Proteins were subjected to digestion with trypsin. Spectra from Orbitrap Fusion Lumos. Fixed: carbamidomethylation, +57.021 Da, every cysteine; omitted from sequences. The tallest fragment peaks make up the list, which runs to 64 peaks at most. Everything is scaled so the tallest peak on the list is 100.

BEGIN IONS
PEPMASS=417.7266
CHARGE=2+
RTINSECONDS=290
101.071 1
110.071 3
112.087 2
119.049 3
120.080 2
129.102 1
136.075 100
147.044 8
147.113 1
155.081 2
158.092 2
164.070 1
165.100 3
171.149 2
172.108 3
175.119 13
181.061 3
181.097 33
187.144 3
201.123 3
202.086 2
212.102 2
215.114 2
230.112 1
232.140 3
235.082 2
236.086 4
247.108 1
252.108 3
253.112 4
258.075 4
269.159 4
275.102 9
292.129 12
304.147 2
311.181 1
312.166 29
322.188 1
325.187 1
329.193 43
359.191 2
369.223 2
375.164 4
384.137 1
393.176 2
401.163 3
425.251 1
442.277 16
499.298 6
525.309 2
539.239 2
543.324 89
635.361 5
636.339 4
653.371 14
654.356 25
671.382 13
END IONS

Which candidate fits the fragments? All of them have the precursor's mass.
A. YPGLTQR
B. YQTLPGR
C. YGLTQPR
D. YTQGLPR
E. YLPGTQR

B fits best. The b and y ion matches total 2 for A, 8 for B, 2 for C, 4 for D and 2 for E.

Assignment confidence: almost certain
Fragment annotation: imm Q = 101.071, imm R-NH3 = 112.087, imm Y = 136.075, int(PG) = 155.081, y1-NH3 = 158.092, y1 = 175.119, int(QT-H2O) = 212.102, y2-NH3 = 215.114, int(QT) = 230.112, y2 = 232.140, b2-NH3 = 275.102, b2 = 292.129, y3-H2O = 311.181, y3-NH3 = 312.166, y3 = 329.193, b3-H2O = 375.164, b3 = 393.176, y4-NH3 = 425.251, y4 = 442.277, y5-H2O = 525.309, y5 = 543.324, y6-H2O = 653.371, y6-NH3 = 654.356, y6 = 671.382